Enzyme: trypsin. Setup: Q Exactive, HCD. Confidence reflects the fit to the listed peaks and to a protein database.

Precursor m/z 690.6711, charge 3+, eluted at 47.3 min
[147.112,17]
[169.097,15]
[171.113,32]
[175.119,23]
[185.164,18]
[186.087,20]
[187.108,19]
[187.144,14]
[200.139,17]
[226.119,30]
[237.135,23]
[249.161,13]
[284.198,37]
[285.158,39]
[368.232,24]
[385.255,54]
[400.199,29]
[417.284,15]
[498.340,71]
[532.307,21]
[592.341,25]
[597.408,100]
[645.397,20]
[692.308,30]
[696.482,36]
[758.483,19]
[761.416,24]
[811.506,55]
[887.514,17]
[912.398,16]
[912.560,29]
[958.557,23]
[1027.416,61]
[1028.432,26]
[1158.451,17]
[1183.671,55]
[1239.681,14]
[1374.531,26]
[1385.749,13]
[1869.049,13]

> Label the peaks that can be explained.
175.119 y1 +R; 385.255 y3 +PI; 498.340 y4 +L; 597.408 y5 +V; 696.482 y6 +V; 811.506 y7 +D; 912.560 y8 +T; 237.135 b2 +VH; 400.199 b3 +Y; 692.308 b5 +YE; 912.398 b7 +GY; 1027.416 b8 +D; 1158.451 b9 +M; 1374.531 b11 +TD; 368.232 y3-NH3

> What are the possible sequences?
VHYYEGYDMTDVVLPIR
Certainty: near certain

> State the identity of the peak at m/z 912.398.
m/z 912.398 is labelled b7, which refers to the first 7 residues (VHYYEGY), charge 1+.

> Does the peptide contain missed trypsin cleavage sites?
None present.

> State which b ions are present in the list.
b2, b3, b5, b7, b8, b9 and b11.